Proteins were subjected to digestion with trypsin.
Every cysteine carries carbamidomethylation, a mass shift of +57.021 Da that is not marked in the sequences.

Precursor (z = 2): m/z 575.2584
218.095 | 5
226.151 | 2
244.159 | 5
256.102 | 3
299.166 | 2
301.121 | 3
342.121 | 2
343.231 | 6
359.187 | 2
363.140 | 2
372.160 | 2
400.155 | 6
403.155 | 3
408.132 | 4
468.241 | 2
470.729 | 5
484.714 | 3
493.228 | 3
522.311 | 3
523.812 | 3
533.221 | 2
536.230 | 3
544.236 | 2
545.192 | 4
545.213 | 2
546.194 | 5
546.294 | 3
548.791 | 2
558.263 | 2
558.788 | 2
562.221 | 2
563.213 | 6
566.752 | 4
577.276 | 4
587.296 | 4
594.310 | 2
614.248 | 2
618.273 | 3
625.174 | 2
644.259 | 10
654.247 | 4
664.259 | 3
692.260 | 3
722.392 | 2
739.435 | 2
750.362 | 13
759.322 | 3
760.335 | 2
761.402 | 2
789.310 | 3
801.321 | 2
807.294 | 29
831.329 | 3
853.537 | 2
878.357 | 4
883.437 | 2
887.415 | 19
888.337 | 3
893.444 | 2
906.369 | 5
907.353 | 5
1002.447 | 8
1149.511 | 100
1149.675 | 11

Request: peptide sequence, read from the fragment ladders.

Precursor m/z 575.2584 at 2+ works out to 1148.502 Da neutral mass.

Reading from the C-terminal end, the y series starts at water plus a proton (19.018):
y2 244.159: +225.141 = a mass that would fit K + P
y3 343.231: +99.072 = V
y5 587.296: +244.065 = a mass that would fit D + E
y6 750.362: +163.066 = Y
y7 887.415: +137.053 = H
y8 1002.447: +115.032 = D
Between the last y ion and the whole peptide (MH+): 147.06 = F

b-ion ladder, read starting at the N-terminus, from a single proton (1.007):
b 400.155: +399.148 = a gap (residues unknown)
b 563.213: +163.058 = Y
b 692.260: +129.047 = E
b 807.294: +115.034 = D
b 906.369: +99.075 = V
MH+ - H2O - last b ion: 225.13 = a mass that would fit K + P, or P + Q

These steps get as far as FDHYEDV[225.141], leaving the gaps open.

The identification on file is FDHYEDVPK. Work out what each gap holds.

PK weighs 225.148, for the gap of 225.141.
Whole peptide: calculated 1148.514 Da, measured 1148.502.

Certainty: high, 99%
Labelled peaks: 244.159: y2, 343.231: y3, 372.160: a3, 400.155: b3, 545.192: int DHYE, 545.213: b4-H2O, 563.213: b4, 566.752: parent-NH3++, 587.296: y5, 692.260: b5, 750.362: y6, 807.294: b6, 878.357: a7, 887.415: y7, 888.337: b7-H2O, 906.369: b7, 1002.447: y8, 1149.511: parent